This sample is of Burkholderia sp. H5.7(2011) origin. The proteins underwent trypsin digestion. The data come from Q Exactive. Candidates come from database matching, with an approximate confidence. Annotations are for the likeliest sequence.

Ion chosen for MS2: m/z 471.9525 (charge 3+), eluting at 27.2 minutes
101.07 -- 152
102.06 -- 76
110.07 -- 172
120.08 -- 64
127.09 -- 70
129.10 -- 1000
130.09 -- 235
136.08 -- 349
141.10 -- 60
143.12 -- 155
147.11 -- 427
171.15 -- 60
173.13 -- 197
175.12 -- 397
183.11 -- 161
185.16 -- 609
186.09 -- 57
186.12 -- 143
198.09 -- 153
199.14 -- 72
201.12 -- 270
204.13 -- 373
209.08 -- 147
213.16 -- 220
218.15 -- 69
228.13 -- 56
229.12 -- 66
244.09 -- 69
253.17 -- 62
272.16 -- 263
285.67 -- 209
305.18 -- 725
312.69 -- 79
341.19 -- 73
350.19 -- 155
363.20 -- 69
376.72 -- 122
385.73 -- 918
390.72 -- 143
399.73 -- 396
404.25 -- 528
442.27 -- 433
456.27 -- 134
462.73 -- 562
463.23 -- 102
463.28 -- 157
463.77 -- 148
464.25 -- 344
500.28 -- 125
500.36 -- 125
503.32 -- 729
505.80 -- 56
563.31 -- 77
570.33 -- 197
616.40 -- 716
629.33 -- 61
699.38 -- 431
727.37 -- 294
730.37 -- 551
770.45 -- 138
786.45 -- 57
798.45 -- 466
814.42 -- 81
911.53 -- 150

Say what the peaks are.
y(1)-18 = 129.10; y(5) = 503.32; y(3) = 305.18; y(6) = 616.40; int. VI-28 = 185.16; y(4) = 404.25; b(7) = 798.45; b(6) = 699.38; y(1) = 147.11; b(7)^2 = 399.73; y(2) = 204.13; int. VT = 201.12; y(1)-17 = 130.09; int. VI = 213.16; b(5)^2 = 285.67; b(5) = 570.33; int. VT-28 = 173.13; int. VT-18 = 183.11; b(6)^2 = 350.19; b(8) = 911.53; b(7)-18^2 = 390.72; y(2)-18 = 186.12; a(7) = 770.45; b(8)^2 = 456.27; imm. E = 102.06; b(6)-18^2 = 341.19; int. VV = 199.14; b(2)-17^2 = 127.09; int. EV = 229.12; b(2)-17 = 253.17; int. VV-28 = 171.15; b(9)^2 = 505.80

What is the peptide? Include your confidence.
{"IRKGDEVIVVTGK": 0.99}

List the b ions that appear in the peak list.
b5, b6, b7, b8 and b9.

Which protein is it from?
Large ribosomal subunit protein uL24 (rplX, A0A081V0X5, Burkholderia cepacia), residues 4 to 16.

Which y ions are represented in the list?
y1, y2, y3, y4, y5 and y6.